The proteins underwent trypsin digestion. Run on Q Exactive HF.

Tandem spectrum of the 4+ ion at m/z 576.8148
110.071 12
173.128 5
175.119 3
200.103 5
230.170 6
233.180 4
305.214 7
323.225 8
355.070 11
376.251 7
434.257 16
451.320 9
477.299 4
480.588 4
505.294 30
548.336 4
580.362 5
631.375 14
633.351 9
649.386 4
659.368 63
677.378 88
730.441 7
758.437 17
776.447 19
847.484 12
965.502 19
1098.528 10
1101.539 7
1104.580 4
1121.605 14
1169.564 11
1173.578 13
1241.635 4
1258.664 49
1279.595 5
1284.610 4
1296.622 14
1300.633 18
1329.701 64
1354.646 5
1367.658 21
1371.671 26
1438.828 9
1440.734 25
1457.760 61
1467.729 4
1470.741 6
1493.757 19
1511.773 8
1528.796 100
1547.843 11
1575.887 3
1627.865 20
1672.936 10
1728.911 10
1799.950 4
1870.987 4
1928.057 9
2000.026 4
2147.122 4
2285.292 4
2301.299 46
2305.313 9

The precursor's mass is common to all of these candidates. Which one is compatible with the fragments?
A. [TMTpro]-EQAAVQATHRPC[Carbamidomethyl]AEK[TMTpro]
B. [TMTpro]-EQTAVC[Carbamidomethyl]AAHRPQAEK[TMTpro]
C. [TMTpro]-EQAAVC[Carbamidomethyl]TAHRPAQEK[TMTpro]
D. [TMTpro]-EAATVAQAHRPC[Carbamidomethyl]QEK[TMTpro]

The answer is D. Totals of matched b and y ions: 5 for A, 4 for B, 5 for C and 17 for D.

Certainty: very high, 99%
Assigned peaks:
- 1528.796: y10
- 677.378: b4
- 1329.701: y8
- 659.368: b4-H2O
- 1457.760: y9
- 1258.664: y7
- 505.294: b2
- 1440.734: y9-NH3
- 1627.865: y11
- 776.447: b5
- 965.502: y5
- 758.437: b5-H2O
- 434.257: b1
- 1121.605: y6
- 847.484: b6
- 110.071: imm H
- 1728.911: y12
- 451.320: y1
- 1511.773: y10-NH3
- 305.214: intact tag
- 200.103: int. AQ
- 580.362: y2
- 548.336: a3
- 649.386: a4
- 1870.987: y14
- 1241.635: y7-NH3
- 1799.950: y13
- 1104.580: y6-NH3
- 477.299: a2